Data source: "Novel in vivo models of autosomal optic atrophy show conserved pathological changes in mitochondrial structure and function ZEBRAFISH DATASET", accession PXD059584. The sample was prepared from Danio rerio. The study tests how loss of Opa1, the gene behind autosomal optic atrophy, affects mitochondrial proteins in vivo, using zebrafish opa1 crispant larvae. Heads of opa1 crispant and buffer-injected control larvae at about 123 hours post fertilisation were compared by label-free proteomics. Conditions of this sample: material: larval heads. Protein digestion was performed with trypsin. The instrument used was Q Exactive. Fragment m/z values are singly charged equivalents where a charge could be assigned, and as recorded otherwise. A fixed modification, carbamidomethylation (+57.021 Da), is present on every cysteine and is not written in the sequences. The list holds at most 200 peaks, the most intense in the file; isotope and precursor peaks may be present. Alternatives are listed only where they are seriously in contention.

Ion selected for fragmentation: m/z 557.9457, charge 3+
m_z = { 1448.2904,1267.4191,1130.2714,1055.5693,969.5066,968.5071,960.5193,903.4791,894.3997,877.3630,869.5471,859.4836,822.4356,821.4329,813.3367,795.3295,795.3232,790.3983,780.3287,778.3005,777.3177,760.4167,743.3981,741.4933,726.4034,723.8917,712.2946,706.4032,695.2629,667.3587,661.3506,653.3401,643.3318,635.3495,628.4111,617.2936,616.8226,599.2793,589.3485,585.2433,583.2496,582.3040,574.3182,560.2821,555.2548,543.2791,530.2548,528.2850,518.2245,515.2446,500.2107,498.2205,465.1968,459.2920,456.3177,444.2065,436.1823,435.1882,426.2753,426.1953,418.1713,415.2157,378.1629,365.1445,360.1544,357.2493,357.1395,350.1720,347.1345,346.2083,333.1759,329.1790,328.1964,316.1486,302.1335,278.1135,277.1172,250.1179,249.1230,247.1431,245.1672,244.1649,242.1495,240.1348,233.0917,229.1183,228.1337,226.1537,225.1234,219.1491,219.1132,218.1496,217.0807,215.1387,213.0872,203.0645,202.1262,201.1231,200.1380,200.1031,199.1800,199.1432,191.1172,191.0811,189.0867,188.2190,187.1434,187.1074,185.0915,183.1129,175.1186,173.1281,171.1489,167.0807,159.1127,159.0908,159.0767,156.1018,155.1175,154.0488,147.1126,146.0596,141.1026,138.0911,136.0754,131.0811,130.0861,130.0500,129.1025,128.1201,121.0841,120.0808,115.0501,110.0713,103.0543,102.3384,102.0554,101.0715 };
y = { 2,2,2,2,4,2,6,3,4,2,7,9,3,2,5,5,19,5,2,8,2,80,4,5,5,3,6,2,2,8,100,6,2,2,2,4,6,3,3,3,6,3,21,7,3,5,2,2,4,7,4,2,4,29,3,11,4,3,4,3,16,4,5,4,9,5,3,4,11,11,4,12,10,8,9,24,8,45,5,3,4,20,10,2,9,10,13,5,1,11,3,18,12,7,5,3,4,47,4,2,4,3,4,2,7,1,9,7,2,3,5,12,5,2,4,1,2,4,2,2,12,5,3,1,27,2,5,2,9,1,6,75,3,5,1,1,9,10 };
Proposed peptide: NYSAFETVVSDLQAK [firm]
Elemental formula: C74H114N18O26 | Error: +0.1 ppm | Explained intensity: 68% | Bonds covered: 13 of 14 | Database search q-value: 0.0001 | Source protein: Si:dkeyp-113d7.4 protein (krt1-19e, Q1JQ08) | Position in protein: 177-191 | Taxon: Danio rerio | Precursor neutral mass: 1670.815 Da
Peak annotations: 147.1126 y(1)+; 218.1496 y(2)+; 346.2083 y(3)+; 459.2920 y(4)+; 574.3182 y(5)+; 661.3506 y(6)+; 760.4167 y(7)+; 859.4836 y(8)+; 278.1135 b(2)+; 365.1445 b(3)+; 436.1823 b(4)+; 583.2496 b(5)+; 712.2946 b(6)+; 813.3367 b(7)+; 129.1025 y(1)-H2O+; 130.0861 y(1)-NH3+; 200.1380 y(2)-H2O+; 201.1231 y(2)-NH3+; 328.1964 y(3)-H2O+; 329.1790 y(3)-NH3+; 743.3981 y(7)-NH3+; 347.1345 b(3)-H2O+; 418.1713 b(4)-H2O+; 695.2629 b(6)-NH3+; 795.3295 b(7)-H2O+; 894.3997 b(8)-H2O+; 250.1179 a(2)+; 555.2548 a(5)+; 131.0811 internal SA-CO; 159.0767 internal SA; 159.1127 internal VS-CO; 171.1489 internal VV-CO; 187.1074 internal VS; 191.1172 internal AF-CO; 199.1432 internal VV; 200.1031 internal QA; 203.0645 internal SD; 219.1132 internal AF; 229.1183 internal DL; 242.1495 internal LQ; 249.1230 internal FE-CO; 277.1172 internal FE; 302.1335 internal VSD; 316.1486 internal SDL; 360.1544 internal FET-H2O; 378.1629 internal FET; 415.2157 internal VSDL; 435.1882 internal SAFE; 444.2065 internal SDLQ; 101.0715 Imm-Q; 102.0554 Imm-E; 120.0808 Imm-F; 136.0754 Imm-Y; 121.0841 Imm-F M+1; 202.1262 y(2)-NH3+ M+1